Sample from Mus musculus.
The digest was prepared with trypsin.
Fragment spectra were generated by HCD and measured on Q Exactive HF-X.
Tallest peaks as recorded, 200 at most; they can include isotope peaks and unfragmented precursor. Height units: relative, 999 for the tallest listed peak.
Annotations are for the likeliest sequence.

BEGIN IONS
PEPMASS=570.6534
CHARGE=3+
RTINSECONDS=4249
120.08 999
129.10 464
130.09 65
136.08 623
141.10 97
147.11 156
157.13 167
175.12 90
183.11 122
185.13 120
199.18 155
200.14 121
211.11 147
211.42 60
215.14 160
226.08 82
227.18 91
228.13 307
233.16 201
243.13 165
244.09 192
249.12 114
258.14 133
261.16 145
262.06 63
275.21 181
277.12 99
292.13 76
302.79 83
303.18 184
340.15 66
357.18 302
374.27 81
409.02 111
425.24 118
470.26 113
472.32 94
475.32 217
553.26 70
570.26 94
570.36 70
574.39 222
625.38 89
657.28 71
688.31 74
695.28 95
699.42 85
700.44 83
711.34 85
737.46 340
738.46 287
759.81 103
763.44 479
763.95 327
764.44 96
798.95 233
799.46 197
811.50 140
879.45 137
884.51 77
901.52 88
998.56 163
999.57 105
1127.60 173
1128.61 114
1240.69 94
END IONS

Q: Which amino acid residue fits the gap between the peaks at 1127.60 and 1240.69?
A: Delta = 113.09; match: leucine or isoleucine (L/I) (residue mass 113.08).

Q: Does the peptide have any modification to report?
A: None.

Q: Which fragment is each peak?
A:
147.11,y1
275.21,y2
374.27,y3
475.32,y4
574.39,y5
737.46,y6
884.51,y7
998.56,y8
1127.60,y9
1240.69,y10
228.13,b2
357.18,b3
470.26,b4
129.10,y1-H2O
130.09,y1-NH3
211.11,b2-NH3
340.15,b3-NH3
200.14,a2
199.18,int. LL-CO
215.14,int. EL-CO
226.08,int. NE-H2O
227.18,int. LL
243.13,int. EL
244.09,int. NE
120.08,immonium F
136.08,immonium Y
738.46,y6 13C
999.57,y8 13C
1128.61,y9 13C

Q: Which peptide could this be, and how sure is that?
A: LNELLENFYVTVKK, probability 0.99